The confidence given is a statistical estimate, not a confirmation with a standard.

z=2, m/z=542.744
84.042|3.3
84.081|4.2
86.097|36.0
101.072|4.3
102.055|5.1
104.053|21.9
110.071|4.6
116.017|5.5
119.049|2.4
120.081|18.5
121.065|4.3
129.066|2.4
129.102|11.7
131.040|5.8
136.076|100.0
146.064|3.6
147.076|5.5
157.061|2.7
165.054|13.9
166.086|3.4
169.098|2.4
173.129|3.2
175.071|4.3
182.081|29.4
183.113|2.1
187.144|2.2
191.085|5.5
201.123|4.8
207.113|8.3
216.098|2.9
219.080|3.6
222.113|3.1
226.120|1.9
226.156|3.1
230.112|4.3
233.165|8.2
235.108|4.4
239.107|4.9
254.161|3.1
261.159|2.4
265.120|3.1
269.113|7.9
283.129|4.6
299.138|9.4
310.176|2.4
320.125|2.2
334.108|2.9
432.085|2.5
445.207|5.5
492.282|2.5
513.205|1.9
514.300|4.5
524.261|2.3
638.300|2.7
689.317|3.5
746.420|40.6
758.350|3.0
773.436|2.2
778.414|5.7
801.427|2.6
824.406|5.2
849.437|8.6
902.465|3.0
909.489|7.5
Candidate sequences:
- MSDLNKMM(ox)V 80%
- MSDLNKM(ox)MV 15%
The doubt is over which residue is modified.
Species: Homo sapiens
Fragment assignments (first sequence):
m/z 84.081: immonium K-NH3
m/z 86.097: immonium L/I
m/z 104.053: immonium M
m/z 191.085: a2
m/z 201.123: y2-CH4SO
m/z 219.080: b2
m/z 265.120: y2
m/z 334.108: b3
m/z 524.261: y4
m/z 638.300: y5
m/z 689.317: b6

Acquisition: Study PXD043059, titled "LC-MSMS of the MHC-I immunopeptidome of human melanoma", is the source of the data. Organism of origin: Homo sapiens. Sample conditions: extract: MHC class I immunoprecipitated peptides. Enzyme: none (no digestion step). The instrument used was orbitrap.